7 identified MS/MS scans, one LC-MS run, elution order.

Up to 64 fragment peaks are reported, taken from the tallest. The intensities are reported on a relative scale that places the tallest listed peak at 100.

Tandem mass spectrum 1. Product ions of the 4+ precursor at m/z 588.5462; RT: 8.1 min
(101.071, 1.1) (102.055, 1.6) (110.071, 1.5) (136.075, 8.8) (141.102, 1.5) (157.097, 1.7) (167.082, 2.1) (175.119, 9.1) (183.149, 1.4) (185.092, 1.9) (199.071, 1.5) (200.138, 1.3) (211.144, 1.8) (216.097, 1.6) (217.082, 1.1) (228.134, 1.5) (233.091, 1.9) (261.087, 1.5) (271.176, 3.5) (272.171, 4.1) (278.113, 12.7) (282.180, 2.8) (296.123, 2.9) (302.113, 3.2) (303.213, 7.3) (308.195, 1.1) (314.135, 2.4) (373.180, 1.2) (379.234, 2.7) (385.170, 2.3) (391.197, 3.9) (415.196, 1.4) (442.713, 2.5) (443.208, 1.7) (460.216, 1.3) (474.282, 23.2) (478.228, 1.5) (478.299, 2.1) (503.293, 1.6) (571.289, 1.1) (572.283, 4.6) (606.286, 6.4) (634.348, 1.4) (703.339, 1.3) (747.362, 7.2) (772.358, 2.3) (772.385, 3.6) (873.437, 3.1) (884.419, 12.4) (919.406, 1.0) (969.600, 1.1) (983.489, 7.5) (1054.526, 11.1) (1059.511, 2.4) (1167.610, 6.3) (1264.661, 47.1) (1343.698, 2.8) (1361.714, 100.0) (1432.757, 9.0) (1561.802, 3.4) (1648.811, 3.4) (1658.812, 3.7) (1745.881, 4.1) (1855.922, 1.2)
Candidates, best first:
1) YNLSQPSEAPPLAVHDEAEKR (prob. 99%)
Chemical formula: C102H159N29O35 | Calculated monoisotopic mass: 2350.1553 Da | Intensity explained: 84% | Bond coverage: 17 of 20
Explained peaks: 175.119: y(1); 303.213: y(2); 503.293: y(4); 747.362: y(6); 884.419: y(7); 442.713: y(7)(2+); 983.489: y(8); 1054.526: y(9); 1167.610: y(10); 1264.661: y(11); 1361.714: y(12); 1432.757: y(13); 1561.802: y(14); 1648.811: y(15); 1745.881: y(16); 873.437: y(16)(2+); 278.113: b(2); 391.197: b(3); 478.228: b(4); 606.286: b(5); 703.339: b(6); 919.406: b(8); 1343.698: y(12)-H2O; 1855.922: y(17)-H2O; 261.087: b(2)-NH3; 460.216: b(4)-H2O; 772.358: b(7)-H2O; 157.097: internal PS-CO; 167.082: internal PS-H2O; 183.149: internal PL-CO; 185.092: internal PS; 199.071: internal SE-H2O; 200.138: internal NL-CO; 211.144: internal PL; 216.097: internal SQ; 217.082: internal SE; 228.134: internal NL; 282.180: internal PLA; 296.123: internal PSE-H2O; 308.195: internal PPL; 314.135: internal PSE; 379.234: internal APPL; 385.170: internal PSEA; 478.299: internal PPLAV; 101.071: Q immonium; 102.055: E immonium; 110.071: H immonium; 136.075: Y immonium

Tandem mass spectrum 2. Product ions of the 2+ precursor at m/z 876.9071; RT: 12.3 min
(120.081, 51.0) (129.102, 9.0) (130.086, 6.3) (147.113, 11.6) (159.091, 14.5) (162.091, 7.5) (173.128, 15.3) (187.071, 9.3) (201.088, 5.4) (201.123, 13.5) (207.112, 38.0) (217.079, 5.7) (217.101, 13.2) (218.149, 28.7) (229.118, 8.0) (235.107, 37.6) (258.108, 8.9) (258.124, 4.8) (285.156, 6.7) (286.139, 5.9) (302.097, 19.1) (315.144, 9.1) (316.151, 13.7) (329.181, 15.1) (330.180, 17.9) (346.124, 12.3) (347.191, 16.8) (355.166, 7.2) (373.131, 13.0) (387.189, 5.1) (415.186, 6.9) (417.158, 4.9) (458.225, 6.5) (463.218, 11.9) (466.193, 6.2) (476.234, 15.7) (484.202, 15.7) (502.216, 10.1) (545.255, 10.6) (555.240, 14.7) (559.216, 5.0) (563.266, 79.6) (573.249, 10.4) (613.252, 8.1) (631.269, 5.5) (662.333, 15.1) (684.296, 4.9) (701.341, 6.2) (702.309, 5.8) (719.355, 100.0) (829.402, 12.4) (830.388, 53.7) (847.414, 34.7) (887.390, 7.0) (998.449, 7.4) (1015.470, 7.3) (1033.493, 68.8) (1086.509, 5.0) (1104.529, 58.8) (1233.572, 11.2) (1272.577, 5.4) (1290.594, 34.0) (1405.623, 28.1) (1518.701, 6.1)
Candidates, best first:
1) FSLDGEAWQGVSEEAK (prob. 99%)
Chemical formula: C77H113N19O28 | Calculated monoisotopic mass: 1751.8002 Da | Intensity explained: 85% | Bond coverage: 14 of 15
Explained peaks: 147.113: y(1); 218.149: y(2); 347.191: y(3); 476.234: y(4); 563.266: y(5); 662.333: y(6); 719.355: y(7); 847.414: y(8); 1033.493: y(9); 1104.529: y(10); 1233.572: y(11); 1290.594: y(12); 1405.623: y(13); 1518.701: y(14); 235.107: b(2); 463.218: b(4); 129.102: y(1)-H2O; 130.086: y(1)-NH3; 201.123: y(2)-NH3; 329.181: y(3)-H2O; 458.225: y(4)-H2O; 545.255: y(5)-H2O; 701.341: y(7)-H2O; 829.402: y(8)-H2O; 830.388: y(8)-NH3; 1086.509: y(10)-H2O; 1272.577: y(12)-H2O; 330.180: b(3)-H2O; 631.269: b(6)-H2O; 702.309: b(7)-H2O; 207.112: a(2); 187.071: internal GE; 201.088: internal EA; 217.079: internal SE; 229.118: internal LD; 258.108: internal GEA; 258.124: internal AW; 285.156: internal QGV; 286.139: internal LDG; 302.097: internal DGE; 315.144: internal WQ; 316.151: internal SLD; 346.124: internal SEE; 417.158: internal SEEA; 120.081: F immonium; 159.091: W immonium

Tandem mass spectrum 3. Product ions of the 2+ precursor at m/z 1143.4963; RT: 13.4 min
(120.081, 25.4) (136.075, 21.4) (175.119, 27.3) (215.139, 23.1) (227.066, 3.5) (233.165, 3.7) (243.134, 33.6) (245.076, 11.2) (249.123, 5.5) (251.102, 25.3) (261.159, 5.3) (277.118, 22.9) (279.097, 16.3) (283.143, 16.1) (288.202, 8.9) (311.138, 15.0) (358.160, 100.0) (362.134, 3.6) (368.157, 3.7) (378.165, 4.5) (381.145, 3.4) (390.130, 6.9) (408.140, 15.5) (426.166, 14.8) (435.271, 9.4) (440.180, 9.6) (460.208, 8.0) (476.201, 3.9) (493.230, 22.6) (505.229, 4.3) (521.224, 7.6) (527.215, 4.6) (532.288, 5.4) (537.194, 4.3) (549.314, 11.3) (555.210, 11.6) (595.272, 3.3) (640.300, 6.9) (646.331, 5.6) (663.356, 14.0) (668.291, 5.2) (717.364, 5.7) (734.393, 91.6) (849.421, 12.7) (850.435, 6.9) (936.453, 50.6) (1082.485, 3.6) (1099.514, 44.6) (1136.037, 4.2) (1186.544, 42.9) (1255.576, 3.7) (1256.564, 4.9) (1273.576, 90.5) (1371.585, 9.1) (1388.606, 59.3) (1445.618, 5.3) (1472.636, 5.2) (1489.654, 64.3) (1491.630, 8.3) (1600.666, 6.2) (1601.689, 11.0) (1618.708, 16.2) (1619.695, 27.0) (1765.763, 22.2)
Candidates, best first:
1) LEDYFETDSSYSDANNFIR (prob. 99%)
Chemical formula: C100H140N24O38 | Calculated monoisotopic mass: 2284.9760 Da | Intensity explained: 90% | Bond coverage: 17 of 18
Explained peaks: 175.119: y(1); 288.202: y(2); 435.271: y(3); 549.314: y(4); 663.356: y(5); 734.393: y(6); 849.421: y(7); 936.453: y(8); 1099.514: y(9); 1186.544: y(10); 1273.576: y(11); 1388.606: y(12); 1489.654: y(13); 1618.708: y(14); 1765.763: y(15); 243.134: b(2); 358.160: b(3); 521.224: b(4); 668.291: b(5); 532.288: y(4)-NH3; 646.331: y(5)-NH3; 717.364: y(6)-NH3; 1082.485: y(9)-NH3; 1255.576: y(11)-H2O; 1371.585: y(12)-NH3; 1472.636: y(13)-NH3; 215.139: a(2); 493.230: a(4); 640.300: a(5); 227.066: internal ED-H2O; 233.165: internal FI-CO; 245.076: internal ED; 249.123: internal FE-CO; 251.102: internal SY; 261.159: internal FI; 277.118: internal FE; 279.097: internal DY; 283.143: internal YF-CO; 311.138: internal YF; 378.165: internal FET; 390.130: internal EDY-H2O; 408.140: internal EDY; 426.166: internal DYF; 440.180: internal YFE; 555.210: internal EDYF; 120.081: F immonium; 136.075: Y immonium

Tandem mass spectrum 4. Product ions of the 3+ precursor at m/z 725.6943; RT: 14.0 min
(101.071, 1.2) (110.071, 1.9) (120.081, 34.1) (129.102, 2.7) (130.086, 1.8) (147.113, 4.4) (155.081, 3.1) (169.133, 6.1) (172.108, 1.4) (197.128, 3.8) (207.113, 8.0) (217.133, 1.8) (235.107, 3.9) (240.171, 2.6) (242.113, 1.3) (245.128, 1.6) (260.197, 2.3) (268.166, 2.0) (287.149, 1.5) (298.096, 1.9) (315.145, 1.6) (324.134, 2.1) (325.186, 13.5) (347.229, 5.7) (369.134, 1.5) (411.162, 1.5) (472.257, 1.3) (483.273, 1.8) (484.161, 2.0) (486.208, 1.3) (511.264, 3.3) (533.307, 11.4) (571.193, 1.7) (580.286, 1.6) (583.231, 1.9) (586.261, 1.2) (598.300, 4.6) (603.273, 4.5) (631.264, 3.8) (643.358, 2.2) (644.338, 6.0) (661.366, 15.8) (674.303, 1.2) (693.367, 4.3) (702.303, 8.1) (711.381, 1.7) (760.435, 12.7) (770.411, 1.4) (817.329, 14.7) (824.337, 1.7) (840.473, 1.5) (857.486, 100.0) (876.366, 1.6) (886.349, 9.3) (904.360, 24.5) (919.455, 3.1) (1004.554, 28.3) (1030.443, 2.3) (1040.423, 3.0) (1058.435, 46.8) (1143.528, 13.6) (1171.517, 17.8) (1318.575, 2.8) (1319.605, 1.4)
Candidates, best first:
1) SFVC(+57.02)HADSPGIFPVQWSLK (prob. 99%)
Chemical formula: C101H147N25O27S | Calculated monoisotopic mass: 2174.0619 Da | Intensity explained: 94% | Bond coverage: 14 of 18
Explained peaks: 147.113: y(1); 260.197: y(2); 347.229: y(3); 533.307: y(4); 661.366: y(5); 760.435: y(6); 857.486: y(7); 1004.554: y(8); 235.107: b(2); 631.264: b(5); 702.303: b(6); 817.329: b(7); 904.360: b(8); 1058.435: b(10); 1171.517: b(11); 586.261: b(11)(2+); 1318.575: b(12); 129.102: y(1)-H2O; 130.086: y(1)-NH3; 643.358: y(5)-H2O; 644.338: y(5)-NH3; 886.349: b(8)-H2O; 1040.423: b(10)-H2O; 207.113: a(2); 603.273: a(5); 674.303: a(6); 876.366: a(8); 1030.443: a(10); 1143.528: a(11); 155.081: internal PG; 169.133: internal PV-CO; 197.128: internal PV; 217.133: internal FP-CO; 242.113: internal SPG; 245.128: internal FP; 268.166: internal PGI; 287.149: internal QW-CO; 298.096: internal C(+57.02)H; 315.145: internal QW; 325.186: internal PVQ; 369.134: internal C(+57.02)HA; 411.162: internal HADS; 472.257: internal FPVQ; 484.161: internal C(+57.02)HAD; 511.264: internal PVQW; 598.300: internal PVQWS; 711.381: internal PVQWSL; 101.071: Q immonium; 110.071: H immonium; 120.081: F immonium

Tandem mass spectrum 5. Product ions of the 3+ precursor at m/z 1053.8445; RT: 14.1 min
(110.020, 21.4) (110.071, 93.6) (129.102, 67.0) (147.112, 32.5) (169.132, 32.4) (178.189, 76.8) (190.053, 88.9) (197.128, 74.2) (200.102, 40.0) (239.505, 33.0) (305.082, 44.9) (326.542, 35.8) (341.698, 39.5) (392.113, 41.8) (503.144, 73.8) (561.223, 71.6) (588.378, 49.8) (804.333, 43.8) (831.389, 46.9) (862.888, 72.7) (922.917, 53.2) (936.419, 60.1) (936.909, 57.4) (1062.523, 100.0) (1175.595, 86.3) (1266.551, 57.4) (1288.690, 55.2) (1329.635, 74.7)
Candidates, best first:
1) (+42.01)-M(+15.99)DSELKEEIPVHEEFILC(+57.02)GGAETQVLK (prob. 90%)
Chemical formula: C137H219N33O48S2 | Calculated monoisotopic mass: 3158.5152 Da | Intensity explained: 64% | Bond coverage: 10 of 26
Explained peaks: 147.112: y(1); 588.378: y(5); 1062.523: y(10); 1175.595: y(11); 1288.690: y(12); 190.053: b(1); 305.082: b(2); 392.113: b(3); 1329.635: b(11); 862.888: b(14)(2+); 936.419: b(15)(2+); 129.102: y(1)-H2O; 503.144: b(4)-H2O; 169.132: internal PV-CO; 197.128: internal PV; 110.071: H immonium

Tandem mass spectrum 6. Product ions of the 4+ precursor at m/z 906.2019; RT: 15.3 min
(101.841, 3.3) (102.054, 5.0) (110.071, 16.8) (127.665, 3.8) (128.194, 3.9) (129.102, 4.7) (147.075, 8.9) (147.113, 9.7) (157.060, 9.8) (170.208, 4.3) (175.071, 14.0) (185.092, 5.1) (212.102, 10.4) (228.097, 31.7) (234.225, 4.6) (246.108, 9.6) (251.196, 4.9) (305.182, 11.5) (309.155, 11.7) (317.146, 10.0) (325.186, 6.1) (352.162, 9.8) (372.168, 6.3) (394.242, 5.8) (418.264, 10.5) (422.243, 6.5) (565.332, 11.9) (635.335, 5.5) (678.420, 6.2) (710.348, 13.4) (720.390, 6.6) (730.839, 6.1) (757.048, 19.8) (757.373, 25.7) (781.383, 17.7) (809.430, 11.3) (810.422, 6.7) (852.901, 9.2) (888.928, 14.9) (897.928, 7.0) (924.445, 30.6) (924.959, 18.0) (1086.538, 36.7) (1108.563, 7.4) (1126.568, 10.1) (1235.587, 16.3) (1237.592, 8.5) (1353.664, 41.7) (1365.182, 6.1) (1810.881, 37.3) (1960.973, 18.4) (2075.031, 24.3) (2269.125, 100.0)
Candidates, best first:
1) SSAALDVHIGSLSDPPNIAGLSHFC(+57.02)EHMLFLGTK (prob. 90%)
Chemical formula: C160H249N43O49S2 | Calculated monoisotopic mass: 3620.7756 Da | Intensity explained: 70% | Bond coverage: 16 of 33
Explained peaks: 147.113: y(1); 305.182: y(3); 418.264: y(4); 565.332: y(5); 678.420: y(6); 1235.587: y(10); 888.928: y(15)(2+); 924.445: y(16)(2+); 1960.973: y(17); 2075.031: y(18); 1086.538: y(19)(2+); 2269.125: y(20); 757.048: y(20)(3+); 175.071: b(2); 246.108: b(3); 317.146: b(4); 781.383: b(8); 1353.664: b(14); 129.102: y(1)-H2O; 157.060: b(2)-H2O; 228.097: b(3)-H2O; 147.075: a(2); 212.102: internal PN; 309.155: internal PPN; 325.186: internal PNI; 352.162: internal DVH; 372.168: internal SHF; 102.054: E immonium; 110.071: H immonium

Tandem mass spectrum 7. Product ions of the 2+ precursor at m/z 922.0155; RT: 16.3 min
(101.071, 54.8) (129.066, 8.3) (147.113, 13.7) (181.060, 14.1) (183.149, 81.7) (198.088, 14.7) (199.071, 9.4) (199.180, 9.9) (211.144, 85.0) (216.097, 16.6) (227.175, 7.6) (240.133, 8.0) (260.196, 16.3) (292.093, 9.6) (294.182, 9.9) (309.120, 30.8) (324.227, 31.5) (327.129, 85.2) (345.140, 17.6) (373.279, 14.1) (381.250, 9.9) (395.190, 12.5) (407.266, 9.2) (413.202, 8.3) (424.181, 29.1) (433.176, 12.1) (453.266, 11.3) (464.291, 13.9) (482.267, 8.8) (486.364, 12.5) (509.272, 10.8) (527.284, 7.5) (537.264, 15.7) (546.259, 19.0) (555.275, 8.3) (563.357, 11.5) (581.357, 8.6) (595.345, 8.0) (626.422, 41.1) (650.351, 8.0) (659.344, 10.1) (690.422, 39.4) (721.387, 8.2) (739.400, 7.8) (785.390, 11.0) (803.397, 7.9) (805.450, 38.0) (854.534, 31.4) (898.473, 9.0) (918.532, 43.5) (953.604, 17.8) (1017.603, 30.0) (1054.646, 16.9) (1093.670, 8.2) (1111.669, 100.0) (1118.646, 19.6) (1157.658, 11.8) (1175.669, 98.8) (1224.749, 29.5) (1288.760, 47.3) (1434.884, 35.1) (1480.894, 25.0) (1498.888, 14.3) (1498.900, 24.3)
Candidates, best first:
1) ESQPLLGTVIDGM(+15.99)LLLK (prob. 99%)
Chemical formula: C82H143N19O26S | Calculated monoisotopic mass: 1842.0172 Da | Intensity explained: 79% | Bond coverage: 12 of 16
Explained peaks: 147.113: y(1); 260.196: y(2); 373.279: y(3); 486.364: y(4); 690.422: y(6); 805.450: y(7); 918.532: y(8); 1017.603: y(9); 1118.646: y(10); 1175.669: y(11); 1288.760: y(12); 1498.888: y(14); 345.140: b(3); 555.275: b(5); 626.422: y(6)-CH4SO; 854.534: y(8)-CH4SO; 953.604: y(9)-CH4SO; 1054.646: y(10)-CH4SO; 1111.669: y(11)-CH4SO; 1157.658: y(11)-H2O; 1224.749: y(12)-CH4SO; 1434.884: y(14)-CH4SO; 199.071: b(2)-H2O; 327.129: b(3)-H2O; 424.181: b(4)-H2O; 537.264: b(5)-H2O; 650.351: b(6)-H2O; 527.284: a(5); 183.149: internal PL-CO; 198.088: internal SQ-H2O; 199.180: internal LL-CO; 211.144: internal PL; 216.097: internal SQ; 227.175: internal LL; 324.227: internal PLL; 381.250: internal PLLG; 433.176: internal IDGM(+15.99); 101.071: Q immonium

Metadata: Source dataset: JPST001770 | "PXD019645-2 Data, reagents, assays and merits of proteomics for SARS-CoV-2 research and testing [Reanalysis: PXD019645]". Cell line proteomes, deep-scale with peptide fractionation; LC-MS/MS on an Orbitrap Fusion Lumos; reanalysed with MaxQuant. The sample was digested using trypsin. The instrument used was Orbitrap Fusion Lumos.